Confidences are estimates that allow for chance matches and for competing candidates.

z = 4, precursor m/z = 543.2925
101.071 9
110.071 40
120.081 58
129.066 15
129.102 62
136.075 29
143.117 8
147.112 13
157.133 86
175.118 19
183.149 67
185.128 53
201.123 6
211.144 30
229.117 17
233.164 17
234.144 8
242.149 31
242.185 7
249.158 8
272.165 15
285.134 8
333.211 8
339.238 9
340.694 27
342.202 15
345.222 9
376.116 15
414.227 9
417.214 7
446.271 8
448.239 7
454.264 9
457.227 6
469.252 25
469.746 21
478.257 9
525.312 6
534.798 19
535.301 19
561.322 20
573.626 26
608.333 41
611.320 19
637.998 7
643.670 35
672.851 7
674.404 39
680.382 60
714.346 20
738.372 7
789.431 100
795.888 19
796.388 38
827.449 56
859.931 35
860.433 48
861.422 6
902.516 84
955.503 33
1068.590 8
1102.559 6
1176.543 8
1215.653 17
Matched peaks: 175.12 is y1 | 345.22 is y3 | 446.27 is y4 | 272.17 is y5++ | 680.38 is y6 | 340.69 is y6++ | 827.45 is y7 | 414.23 is y7++ | 1068.59 is y9 | 534.80 is y9++ | 672.85 is y11++ | 738.37 is y12++ | 795.89 is y13++ | 859.93 is y14++ | 573.63 is y14+++ | 611.32 is y15+++ | 643.67 is y16+++ | 129.07 is b2 | 242.15 is b3 | 1102.56 is b10 | 525.31 is y5-H2O | 469.75 is y8-NH3++ | 101.07 is a2 | 183.15 is internal LP-CO | 211.14 is internal LP | 242.19 is internal LK | 285.13 is internal FH | 339.24 is internal PLK | 376.12 is internal DME | 454.26 is internal PLKD | 714.35 is internal PLKDME | 110.07 is imm. H | 120.08 is imm. F | 535.30 is y9++ isotope | 860.43 is y14++ isotope
Match: AGLPLKDMEFLQFHPTGLR (secure, 99%)
PTMs: none | Formula: C100H156N26O26S | Bonds covered: 14 of 18 | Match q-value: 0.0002 | Protein match: succinate dehydrogenase (NAMH_1126, B9LA64) | Observed mass: 2169.141 Da

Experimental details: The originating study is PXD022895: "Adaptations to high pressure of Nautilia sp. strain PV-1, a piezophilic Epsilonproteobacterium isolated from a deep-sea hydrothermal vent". The sample was taken from Nautilia sp. PV-1. Cells lysed in Laemmli buffer with sonication and urea, SDS-PAGE gel bands trypsin-digested, peptides desalted on a precolumn and separated on a 75 µm nano column; label-free spectral counting on Q Exactive HF with nanoelectrospray. The sample: strain: PV-1; material: cells; genome: NZ_CP026530. The proteins were cleaved with trypsin. Mass spectrometer used: Q Exactive HF.